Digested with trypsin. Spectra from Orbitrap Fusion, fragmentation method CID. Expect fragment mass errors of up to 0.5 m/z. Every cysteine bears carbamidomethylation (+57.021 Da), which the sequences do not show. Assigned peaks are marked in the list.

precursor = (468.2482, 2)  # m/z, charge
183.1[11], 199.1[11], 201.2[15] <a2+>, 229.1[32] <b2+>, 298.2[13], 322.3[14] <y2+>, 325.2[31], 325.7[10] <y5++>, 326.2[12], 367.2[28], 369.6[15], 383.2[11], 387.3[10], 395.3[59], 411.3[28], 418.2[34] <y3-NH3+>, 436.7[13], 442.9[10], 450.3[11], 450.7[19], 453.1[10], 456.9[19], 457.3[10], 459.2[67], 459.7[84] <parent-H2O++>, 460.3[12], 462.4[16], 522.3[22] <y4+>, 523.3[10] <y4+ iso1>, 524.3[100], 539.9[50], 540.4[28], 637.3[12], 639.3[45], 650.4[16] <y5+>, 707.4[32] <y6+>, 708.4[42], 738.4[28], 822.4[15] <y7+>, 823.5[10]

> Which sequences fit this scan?
* IDGQSIFR: secure, 98%

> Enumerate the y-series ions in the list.
y2, y4, y5, y6 and y7.

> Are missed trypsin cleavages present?
No missed cleavages.